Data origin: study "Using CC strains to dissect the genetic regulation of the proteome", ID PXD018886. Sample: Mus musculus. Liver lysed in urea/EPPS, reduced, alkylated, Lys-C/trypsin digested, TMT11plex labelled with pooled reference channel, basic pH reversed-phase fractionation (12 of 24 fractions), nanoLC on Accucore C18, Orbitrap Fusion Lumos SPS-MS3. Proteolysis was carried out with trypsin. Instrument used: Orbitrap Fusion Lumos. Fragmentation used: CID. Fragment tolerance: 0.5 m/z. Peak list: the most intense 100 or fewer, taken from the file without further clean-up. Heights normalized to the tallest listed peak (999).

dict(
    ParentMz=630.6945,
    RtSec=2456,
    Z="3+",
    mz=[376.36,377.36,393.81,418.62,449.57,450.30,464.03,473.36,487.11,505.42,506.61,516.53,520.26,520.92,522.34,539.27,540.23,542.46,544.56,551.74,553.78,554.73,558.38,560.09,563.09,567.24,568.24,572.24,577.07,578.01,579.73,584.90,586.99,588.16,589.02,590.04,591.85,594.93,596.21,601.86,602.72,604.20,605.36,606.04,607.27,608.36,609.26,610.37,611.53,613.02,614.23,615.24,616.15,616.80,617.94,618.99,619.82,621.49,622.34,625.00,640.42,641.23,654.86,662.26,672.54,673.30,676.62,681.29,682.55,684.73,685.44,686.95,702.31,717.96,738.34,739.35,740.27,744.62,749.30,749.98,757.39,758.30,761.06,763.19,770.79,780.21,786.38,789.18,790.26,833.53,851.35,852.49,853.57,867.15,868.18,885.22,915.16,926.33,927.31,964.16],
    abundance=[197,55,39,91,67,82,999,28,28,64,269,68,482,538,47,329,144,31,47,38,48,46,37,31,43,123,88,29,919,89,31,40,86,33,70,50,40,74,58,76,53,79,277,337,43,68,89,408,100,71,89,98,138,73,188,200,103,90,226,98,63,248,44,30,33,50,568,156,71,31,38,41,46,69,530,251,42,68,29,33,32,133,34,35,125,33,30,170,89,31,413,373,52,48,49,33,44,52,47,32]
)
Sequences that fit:
1. [+229.1629]-AGGTLC[+57.0215]HILGAAYK[+229.1629], 99%
Mods: a TMT 6/10/11-plex tag on the N-terminus, carbamidomethylation on C6 and a TMT 6/10/11-plex tag on K14 | Molecular formula: C79[13C]8H142N20[15N]2O22S | Theoretical neutral mass: 1889.0599 Da | Precursor error: +0.9 ppm | Matched intensity: 51% | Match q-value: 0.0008 | From protein: SWI/SNF complex subunit SMARCC1 (Smarcc1, P97496) | Protein positions: 113-126 | Organism: Mus musculus | Precursor neutral mass: 1889.062 Da | Residues the ladder does not order: A1-C6
Peak annotations: y1 (376.36); y1 M+1 (377.36); b7^2+ (464.03); b8^2+ (520.26); y2 (539.27); y2 M+1 (540.23); b9^2+ (577.07); b10^2+ (605.36); y3 (610.37); y3 M+1 (611.53); prec-18^3+ (625.00); b11^2+ (641.23); b12^2+ (676.62); y4 (681.29); y5 (738.34); y5 M+1 (739.35); b6 (789.18); b6 M+1 (790.26); y6 (851.35); b7 (926.33)